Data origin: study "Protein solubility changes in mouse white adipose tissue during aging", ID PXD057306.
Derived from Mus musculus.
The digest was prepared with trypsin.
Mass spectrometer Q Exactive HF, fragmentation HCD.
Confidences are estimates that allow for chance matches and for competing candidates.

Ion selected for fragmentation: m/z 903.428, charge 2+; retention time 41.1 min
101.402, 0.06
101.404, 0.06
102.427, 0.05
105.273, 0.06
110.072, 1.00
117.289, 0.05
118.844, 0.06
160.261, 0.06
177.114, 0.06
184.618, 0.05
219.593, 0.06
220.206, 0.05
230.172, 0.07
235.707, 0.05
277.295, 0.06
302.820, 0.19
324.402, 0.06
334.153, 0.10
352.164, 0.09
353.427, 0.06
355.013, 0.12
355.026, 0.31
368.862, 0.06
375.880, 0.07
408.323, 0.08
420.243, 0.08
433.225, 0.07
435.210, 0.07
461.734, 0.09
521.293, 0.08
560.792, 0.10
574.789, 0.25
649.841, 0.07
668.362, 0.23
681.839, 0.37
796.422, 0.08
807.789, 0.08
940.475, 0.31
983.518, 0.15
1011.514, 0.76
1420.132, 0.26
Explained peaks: immonium H at 110.072 | HVD internal at 352.164 | b1 at 420.243 | b2 at 521.293 | b8^2 at 574.789 | b3 at 668.362 | b10^2 at 681.839 | b4 at 796.422 | b6 at 940.475 | a7 at 983.518 | b7 at 1011.514
Peptide: [+304.2071]-DTFQSGAHVDFYD - near certain
Modified residues: a TMTpro tag on the N-terminus | Formula: C75[13C]7H113N17[15N]2O27 | Calculated mass: 1804.8229 Da | Matched intensity: 57% | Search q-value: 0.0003 | Source protein: Sepiapterin reductase (Spr, Q64105) | Location: 249-261 | Order not shown by the fragments: S5-G6, V9-D10, F11-D13